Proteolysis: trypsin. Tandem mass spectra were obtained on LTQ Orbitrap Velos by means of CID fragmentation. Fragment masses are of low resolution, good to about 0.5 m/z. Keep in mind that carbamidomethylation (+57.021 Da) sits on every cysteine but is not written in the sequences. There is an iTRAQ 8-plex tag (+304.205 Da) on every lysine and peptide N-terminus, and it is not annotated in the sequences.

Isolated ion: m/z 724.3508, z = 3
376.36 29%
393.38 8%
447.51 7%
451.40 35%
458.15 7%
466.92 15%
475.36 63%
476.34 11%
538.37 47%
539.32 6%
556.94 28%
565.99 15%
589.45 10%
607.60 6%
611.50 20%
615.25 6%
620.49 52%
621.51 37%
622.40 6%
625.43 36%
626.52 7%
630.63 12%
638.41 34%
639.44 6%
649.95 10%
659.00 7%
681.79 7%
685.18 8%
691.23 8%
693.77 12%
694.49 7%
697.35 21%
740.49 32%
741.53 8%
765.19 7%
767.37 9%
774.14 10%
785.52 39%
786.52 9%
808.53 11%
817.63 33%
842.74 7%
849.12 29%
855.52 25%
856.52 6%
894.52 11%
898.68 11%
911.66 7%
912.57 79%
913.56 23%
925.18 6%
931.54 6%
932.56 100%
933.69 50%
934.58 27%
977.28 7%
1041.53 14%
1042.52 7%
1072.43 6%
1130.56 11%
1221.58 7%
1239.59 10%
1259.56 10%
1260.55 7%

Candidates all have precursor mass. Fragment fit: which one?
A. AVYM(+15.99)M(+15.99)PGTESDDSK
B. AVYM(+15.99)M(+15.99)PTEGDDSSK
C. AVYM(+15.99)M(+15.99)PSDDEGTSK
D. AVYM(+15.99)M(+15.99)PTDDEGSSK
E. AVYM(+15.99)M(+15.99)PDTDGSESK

Candidate B.

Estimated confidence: confident
Fragment ions: y1 = 451.40, y2 = 538.37, y3 = 625.43, y4 = 740.49, y5 = 855.52, y6 = 912.57, y7 = 1041.53, y9 = 1239.59, y9 2+ = 620.49, y10 2+ = 693.77, y11 2+ = 767.37, y12 2+ = 849.12, y13 2+ = 898.68, b1 = 376.36, b2 = 475.36, b3 = 638.41, b4 = 785.52, b4 2+ = 393.38, b5 = 932.56, b5 2+ = 466.92, b7 = 1130.56, b7 2+ = 565.99, b8 = 1259.56, b8 2+ = 630.63, b9 2+ = 659.00, b11 2+ = 774.14, b12 2+ = 817.63, y6-H2O = 894.52, y9-H2O 2+ = 611.50, b7-H2O 2+ = 556.94, b9-H2O 2+ = 649.95, b12-H2O 2+ = 808.53, a2 = 447.51, b2 isotope = 476.34, y2 isotope = 539.32, y3 isotope = 626.52, b3 isotope = 639.44, y4 isotope = 741.53, b4 isotope = 786.52, y5 isotope = 856.52, y6 isotope = 913.56, b5 isotope = 933.69, y7 isotope = 1042.52, b8 isotope = 1260.55